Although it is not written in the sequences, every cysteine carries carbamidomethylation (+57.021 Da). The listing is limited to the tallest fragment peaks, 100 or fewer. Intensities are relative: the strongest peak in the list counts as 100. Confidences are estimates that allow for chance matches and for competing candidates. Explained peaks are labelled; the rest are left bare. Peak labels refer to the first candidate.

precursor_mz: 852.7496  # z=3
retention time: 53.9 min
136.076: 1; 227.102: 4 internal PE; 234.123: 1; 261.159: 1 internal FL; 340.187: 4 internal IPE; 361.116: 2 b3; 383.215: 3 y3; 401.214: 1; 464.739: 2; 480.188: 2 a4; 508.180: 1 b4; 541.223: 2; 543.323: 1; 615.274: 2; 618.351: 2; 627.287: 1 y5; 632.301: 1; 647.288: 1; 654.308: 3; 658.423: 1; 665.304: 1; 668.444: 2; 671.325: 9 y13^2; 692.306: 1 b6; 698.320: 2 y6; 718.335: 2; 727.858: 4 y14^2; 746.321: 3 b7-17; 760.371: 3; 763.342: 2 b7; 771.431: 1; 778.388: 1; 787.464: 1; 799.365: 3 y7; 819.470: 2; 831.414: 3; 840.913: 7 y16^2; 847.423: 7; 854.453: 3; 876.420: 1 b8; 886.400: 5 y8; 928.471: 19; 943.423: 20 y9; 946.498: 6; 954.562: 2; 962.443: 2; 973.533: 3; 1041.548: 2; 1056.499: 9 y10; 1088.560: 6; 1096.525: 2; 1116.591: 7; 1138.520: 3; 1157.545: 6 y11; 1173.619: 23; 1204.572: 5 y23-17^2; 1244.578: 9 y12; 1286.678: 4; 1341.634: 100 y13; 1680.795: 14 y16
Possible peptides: {"MDNFLAAIPEIPSTLGSTAEDAHR": "almost certain, 99%"}
Modified residues: none | Precursor error: -2.2 ppm | Share of listed intensity explained: 64% | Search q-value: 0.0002 | Precursor neutral mass: 2555.227 Da | Residues whose order the peaks leave open: M1-N3, L5-A6, P9-E10, E20-D21, A22-R24

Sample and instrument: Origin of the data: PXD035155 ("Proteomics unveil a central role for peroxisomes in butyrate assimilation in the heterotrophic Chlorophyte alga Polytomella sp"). The sample originates from Polytomella sp. SAG 198.80. The study asks which metabolic pathways let the non-photosynthetic green alga Polytomella sp. assimilate butyrate, a volatile fatty acid found in dark fermentation effluents. Cells were grown on acetate or butyrate at 1 gC/L, sampled in exponential phase and compared by label-free quantitative proteomics, with three biological replicates per carbon source. Experimental condition: strain: SAG 198.80; material: cells; medium: HBP medium with butyrate (1 gC/L); time: exponential growth phase. The protease used was trypsin. Spectra from Q Exactive HF.